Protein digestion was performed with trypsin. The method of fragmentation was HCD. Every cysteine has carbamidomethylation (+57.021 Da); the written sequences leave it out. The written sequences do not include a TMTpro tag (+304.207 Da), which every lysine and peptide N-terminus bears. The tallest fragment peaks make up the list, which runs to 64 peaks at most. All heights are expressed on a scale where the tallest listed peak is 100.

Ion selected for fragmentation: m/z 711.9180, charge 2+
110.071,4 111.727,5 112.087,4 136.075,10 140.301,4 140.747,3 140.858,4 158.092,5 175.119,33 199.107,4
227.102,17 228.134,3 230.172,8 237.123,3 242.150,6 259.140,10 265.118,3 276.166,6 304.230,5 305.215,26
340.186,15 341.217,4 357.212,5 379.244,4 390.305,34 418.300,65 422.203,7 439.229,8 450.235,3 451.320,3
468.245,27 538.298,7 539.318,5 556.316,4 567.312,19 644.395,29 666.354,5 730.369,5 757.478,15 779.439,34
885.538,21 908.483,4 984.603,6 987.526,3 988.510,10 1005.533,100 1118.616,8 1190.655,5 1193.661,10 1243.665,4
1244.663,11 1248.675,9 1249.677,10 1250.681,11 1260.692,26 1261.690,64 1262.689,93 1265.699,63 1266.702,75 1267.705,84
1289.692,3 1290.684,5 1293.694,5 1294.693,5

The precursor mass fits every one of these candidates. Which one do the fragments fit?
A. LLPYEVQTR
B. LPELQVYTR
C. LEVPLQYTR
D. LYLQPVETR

Selected: B, LPELQVYTR. b and y ions matched in the spectrum: 4 for A, 13 for B, 6 for C and 4 for D.

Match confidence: 99%
Fragment matches: 175.119 = y1, 276.166 = y2, 439.229 = y3, 538.298 = y4, 666.354 = y5, 779.439 = y6, 908.483 = y7, 1005.533 = y8, 418.300 = b1, 644.395 = b3, 757.478 = b4, 885.538 = b5, 984.603 = b6, 158.092 = y1-NH3, 259.140 = y2-NH3, 422.203 = y3-NH3, 987.526 = y8-H2O, 988.510 = y8-NH3, 390.305 = a1, 340.186 = PEL internal, 341.217 = LQV internal, 468.245 = PELQ internal, 567.312 = PELQV internal, 112.087 = imm(R-NH3), 136.075 = imm(Y), 305.215 = tag ion